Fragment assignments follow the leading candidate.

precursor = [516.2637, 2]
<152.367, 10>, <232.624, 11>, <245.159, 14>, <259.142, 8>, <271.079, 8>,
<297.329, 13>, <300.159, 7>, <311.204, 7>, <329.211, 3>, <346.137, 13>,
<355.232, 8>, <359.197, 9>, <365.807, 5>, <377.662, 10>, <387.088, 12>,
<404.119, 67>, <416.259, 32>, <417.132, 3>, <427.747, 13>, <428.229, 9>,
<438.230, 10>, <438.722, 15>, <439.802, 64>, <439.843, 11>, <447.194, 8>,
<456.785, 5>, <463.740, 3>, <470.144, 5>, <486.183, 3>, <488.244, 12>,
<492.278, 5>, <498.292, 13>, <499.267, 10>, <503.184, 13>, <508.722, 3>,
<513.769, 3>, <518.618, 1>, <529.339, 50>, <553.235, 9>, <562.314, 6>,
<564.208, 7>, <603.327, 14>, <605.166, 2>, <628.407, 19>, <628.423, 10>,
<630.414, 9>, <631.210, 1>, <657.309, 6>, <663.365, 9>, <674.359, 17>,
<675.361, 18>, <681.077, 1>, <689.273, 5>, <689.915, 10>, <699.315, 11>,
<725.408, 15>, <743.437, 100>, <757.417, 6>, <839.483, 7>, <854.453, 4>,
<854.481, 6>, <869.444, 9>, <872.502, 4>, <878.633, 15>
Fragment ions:
m/z 416.259: y4
m/z 529.339: y5 +I
m/z 628.407: y6 +V
m/z 743.437: y7 +D
m/z 404.119: b3 +C[+57.0215]QD
m/z 503.184: b4 +V
m/z 300.159: y3-NH3
m/z 725.408: y7-H2O
m/z 854.481: y8-NH3
m/z 271.079: b2-H2O
m/z 387.088: b3-NH3
m/z 355.232: int. IVAA
Possible identities:
* C[+57.0215]QDVIVAAR (99%)
Modifications: carbamidomethylation on C1 | Chemical formula: C42H74N14O14S | Theoretical neutral mass: 1030.5230 Da | Share of listed intensity explained: 41% | Bonds covered: 4 of 8 | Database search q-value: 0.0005 | Organism: Homo sapiens | Observed mass: 1030.513 Da | Order taken from the database: C1-Q2, V6-R9

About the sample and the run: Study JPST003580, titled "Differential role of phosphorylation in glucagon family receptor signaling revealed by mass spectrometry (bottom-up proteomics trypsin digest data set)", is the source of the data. The sample comes from Homo sapiens. Conditions of this sample: strain: FreeStyle 293-F; material: cells; treatment: vehicle (DMSO); time: 10 min. Digestion of the proteins employed trypsin.